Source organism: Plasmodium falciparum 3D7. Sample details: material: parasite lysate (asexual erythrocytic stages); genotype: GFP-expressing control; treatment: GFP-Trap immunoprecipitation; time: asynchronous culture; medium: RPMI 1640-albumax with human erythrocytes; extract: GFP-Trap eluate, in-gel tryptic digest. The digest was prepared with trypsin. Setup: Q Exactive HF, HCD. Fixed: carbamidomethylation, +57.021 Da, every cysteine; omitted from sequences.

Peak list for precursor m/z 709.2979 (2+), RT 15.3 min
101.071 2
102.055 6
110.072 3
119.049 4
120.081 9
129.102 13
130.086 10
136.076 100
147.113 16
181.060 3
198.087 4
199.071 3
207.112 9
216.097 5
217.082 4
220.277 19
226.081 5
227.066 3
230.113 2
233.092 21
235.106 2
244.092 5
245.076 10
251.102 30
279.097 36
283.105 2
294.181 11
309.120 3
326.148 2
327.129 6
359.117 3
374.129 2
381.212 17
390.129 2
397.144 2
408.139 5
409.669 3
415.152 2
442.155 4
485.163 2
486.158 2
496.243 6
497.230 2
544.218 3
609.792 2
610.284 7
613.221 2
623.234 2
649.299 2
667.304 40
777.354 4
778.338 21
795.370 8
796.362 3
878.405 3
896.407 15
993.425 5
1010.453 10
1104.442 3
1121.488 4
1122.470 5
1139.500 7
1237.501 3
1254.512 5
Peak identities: y1 +K (147.113) | y2 +F (294.181) | y3 +S (381.212) | y4 +D (496.243) | y5 +N (610.284) | y6 +G (667.304) | y7 +Q (795.370) | y8 +T (896.407) | y9 +N (1010.453) | y10 +E (1139.500) | y11 +D (1254.512) | b2 +YD (279.097) | b3 +E (408.139) | b5 +NT (623.234) | y1-H2O (129.102) | y1-NH3 (130.086) | y6-H2O (649.299) | y7-H2O (777.354) | y7-NH3 (778.338) | y8-H2O (878.405) | y9-NH3 (993.425) | y10-H2O (1121.488) | y10-NH3 (1122.470) | y11-NH3 (1237.501) | b3-H2O (390.129) | a2 (251.102) | internal NT-H2O (198.087) | internal SF-CO (207.112) | internal NT (216.097) | internal DE-CO (217.082) | internal EN-H2O (226.081) | internal DE-H2O (227.066) | internal TQ (230.113) | internal SF (235.106) | internal EN (244.092) | internal DE (245.076) | internal DEN (359.117) | internal GNDS (374.129) | imm Q (101.071) | imm E (102.055) | imm F (120.081) | imm Y (136.076)
First choice: YDENTQGNDSFK
Confidence: 99%
PTMs: none; Elemental formula: C59H84N16O25; Mass error: +1.3 ppm; Cleavages seen: 11 of 11; Source protein: Early transcribed membrane protein 10.2 (PF3D7_1033200, Q8IJ76); Location: 172-183; Precursor neutral mass: 1416.581 Da